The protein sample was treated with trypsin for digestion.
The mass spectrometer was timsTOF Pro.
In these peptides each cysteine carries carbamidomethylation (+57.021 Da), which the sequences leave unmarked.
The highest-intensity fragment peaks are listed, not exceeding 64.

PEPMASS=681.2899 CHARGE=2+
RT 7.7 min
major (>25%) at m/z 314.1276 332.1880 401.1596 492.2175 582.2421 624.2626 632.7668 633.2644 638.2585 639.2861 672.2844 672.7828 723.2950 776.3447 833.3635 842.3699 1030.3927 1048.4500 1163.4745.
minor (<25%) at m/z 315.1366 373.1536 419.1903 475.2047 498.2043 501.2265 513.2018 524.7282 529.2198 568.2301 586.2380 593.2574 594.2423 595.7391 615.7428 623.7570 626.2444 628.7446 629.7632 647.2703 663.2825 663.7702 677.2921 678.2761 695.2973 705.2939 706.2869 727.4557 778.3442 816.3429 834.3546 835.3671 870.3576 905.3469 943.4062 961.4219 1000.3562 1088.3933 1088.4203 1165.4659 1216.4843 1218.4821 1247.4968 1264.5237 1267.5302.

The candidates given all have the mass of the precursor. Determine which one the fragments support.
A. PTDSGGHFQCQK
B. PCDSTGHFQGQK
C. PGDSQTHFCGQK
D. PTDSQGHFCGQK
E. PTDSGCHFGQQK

D, i.e. PTDSQGHFCGQK. b and y ion matches: 8 for A, 4 for B, 10 for C, 18 for D and 8 for E.

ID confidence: 99%
Annotation: y3 332.1880, y4 492.2175, y5 639.2861, y6 776.3447, y7 833.3635, y8 961.4219, y9 1048.4500, y9^2 524.7282, y10 1163.4745, y10^2 582.2421, y11 1264.5237, y11^2 632.7668, b3 314.1276, b4 401.1596, b5 529.2198, b6 586.2380, b7 723.2950, b8 870.3576, b9 1030.3927, y7-NH3 816.3429, y11-NH3 1247.4968, y11-H2O^2 623.7570, b6-H2O 568.2301, b7-H2O 705.2939, a5 501.2265, a7 695.2973, a8 842.3699, parent-H2O^2 672.2844, parent-NH3^2 672.7828, y11^2 isotope 633.2644